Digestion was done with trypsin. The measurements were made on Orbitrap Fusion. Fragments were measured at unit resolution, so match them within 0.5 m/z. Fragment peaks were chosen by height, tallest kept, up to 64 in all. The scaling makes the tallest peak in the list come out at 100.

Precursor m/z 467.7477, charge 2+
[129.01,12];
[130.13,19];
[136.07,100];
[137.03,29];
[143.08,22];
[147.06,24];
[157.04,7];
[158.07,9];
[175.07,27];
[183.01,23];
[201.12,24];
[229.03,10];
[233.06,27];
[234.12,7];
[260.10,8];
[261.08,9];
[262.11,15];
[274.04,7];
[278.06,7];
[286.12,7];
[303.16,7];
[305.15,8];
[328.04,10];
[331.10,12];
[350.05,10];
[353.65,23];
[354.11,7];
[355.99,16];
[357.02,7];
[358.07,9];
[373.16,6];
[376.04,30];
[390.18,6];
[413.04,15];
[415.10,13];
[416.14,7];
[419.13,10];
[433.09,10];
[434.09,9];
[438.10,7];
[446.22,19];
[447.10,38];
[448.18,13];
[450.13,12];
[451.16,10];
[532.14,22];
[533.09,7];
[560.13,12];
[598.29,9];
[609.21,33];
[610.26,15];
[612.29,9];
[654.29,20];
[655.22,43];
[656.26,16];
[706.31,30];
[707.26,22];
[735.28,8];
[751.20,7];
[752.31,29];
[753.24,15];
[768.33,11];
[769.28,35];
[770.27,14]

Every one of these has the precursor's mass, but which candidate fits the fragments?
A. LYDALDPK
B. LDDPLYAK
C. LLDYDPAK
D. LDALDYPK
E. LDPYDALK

(E)
How many b and y ions does each candidate match? 1 for A, 4 for B, 1 for C, 6 for D and 9 for E.

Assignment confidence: 99%
Peak labels:
129.01: y1-H2O
136.07: imm Y
147.06: y1
201.12: a2
229.03: b2
260.10: y2
305.15: y5++
331.10: y3
353.65: y6++
446.22: y4
609.21: y5
610.26: y5 isotope
706.31: y6